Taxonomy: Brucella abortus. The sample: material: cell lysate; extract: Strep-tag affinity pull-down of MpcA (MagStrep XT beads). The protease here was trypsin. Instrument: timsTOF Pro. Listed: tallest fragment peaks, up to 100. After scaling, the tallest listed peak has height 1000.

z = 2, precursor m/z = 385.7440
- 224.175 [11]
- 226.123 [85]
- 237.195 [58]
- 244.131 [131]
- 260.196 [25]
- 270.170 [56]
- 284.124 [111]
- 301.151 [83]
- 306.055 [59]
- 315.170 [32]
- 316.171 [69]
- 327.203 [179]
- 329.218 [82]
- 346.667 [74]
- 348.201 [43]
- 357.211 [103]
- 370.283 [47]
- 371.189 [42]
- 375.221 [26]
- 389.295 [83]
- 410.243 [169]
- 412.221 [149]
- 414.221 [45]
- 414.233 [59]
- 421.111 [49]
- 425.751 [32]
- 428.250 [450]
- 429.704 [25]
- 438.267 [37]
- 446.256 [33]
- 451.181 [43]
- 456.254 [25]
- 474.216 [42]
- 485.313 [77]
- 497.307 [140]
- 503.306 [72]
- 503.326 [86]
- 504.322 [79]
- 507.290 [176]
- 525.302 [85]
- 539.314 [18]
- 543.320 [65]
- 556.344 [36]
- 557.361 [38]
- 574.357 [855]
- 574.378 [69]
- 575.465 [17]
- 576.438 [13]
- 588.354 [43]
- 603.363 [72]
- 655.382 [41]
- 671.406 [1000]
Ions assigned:
- y(6), 671.406
- y(5), 574.357
- int. ADKL, 428.250
- y(6)-H2O²⁺, 327.203
- int. PADK, 412.221
- int. DK, 244.131
- int. PAD, 284.124
- int. DKL, 357.211
- y(4), 503.326
- int. PADKL, 525.302
- y(4)-H2O, 485.313
- y(3)-H2O, 370.283
- y(5)-H2O, 556.344
- y(2), 260.196
Proposed peptide: VPADKLK
P(correct): 90%
Formula: C35H63N9O10
Calculated mass: 769.4698 Da
Share of listed intensity explained: 60%
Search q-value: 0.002
Protein match: Carboxyl-terminal protease (BruAb1_1816, Q57B53)
Species: Brucella abortus
Order not fixed by the main ion series: D4-K5, L6-K7